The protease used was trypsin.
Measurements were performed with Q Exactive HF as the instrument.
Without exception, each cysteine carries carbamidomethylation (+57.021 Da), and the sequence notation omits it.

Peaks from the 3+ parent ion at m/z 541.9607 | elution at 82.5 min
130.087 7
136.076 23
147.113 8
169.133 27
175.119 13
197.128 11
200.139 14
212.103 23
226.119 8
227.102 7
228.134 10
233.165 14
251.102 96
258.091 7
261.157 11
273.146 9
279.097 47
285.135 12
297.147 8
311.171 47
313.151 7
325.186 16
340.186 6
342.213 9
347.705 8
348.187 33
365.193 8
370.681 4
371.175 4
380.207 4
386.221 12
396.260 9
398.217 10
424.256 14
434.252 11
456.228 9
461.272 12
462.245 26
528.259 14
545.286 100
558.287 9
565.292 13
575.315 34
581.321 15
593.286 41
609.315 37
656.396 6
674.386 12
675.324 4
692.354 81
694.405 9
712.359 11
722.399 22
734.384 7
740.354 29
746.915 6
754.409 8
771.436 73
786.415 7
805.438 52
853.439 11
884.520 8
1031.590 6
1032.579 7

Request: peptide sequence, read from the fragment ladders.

Taking the precursor at m/z 541.9607 with its charge of 3+, we get a neutral mass of 1622.860 Da.

Series: y; read from: C-terminus; start: water plus a proton (19.018):
y1 147.113: +128.095 = K
y2 261.157: +114.044 = N
y3 348.187: +87.030 = S
y4 461.272: +113.085 = L/I
y5 575.315: +114.043 = N
y6 674.386: +99.071 = V
y7 771.436: +97.050 = P
y8 884.520: +113.084 = L/I
y9 1031.590: +147.070 = F
Step from the last y ion to MH+: 592.28 = an unread stretch

Beginning at a proton (1.007), read the b ions from the N-terminus:
b? 456.228: +455.221 = an unread stretch
b? 593.286: +137.058 = H
b? 740.354: +147.068 = F
b? 853.439: +113.085 = L/I

Result: [455.221]HFLPVNLSNK, incomplete where a mass is shown. Mass does not tell L from I, so L stands for either.

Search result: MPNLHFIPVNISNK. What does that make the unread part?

455.221 = MPNL (calculated 455.220)
The whole peptide comes to 1622.860 Da, against 1622.860 measured.

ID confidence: 99%
Matched peaks: 771.436 [y7]; 311.171 [int. PVN]; 593.286 [b5]; 609.315 [int. PNLHF]; 575.315 [y5]; 348.187 [y3]; 740.354 [b6]; 462.245 [int. PNLH]; 722.399 [int. PNLHFI]; 325.186 [int. PNL]; 424.256 [int. IPVN]; 565.292 [a5]; 674.386 [y6]; 461.272 [y4]; 386.221 [y7++]; 434.252 [y8-NH3++]; 261.157 [y2]; 853.439 [b7]; 712.359 [a6]; 398.217 [int. LHF]; 558.287 [y5-NH3]; 456.228 [b4]; 147.113 [y1]; 754.409 [y7-NH3]; 884.520 [y8]; 297.147 [b5++]; 365.193 [int. NLH]; 130.087 [y1-NH3]; 1031.590 [y9]; 746.915 [y13++]; 370.681 [b6++]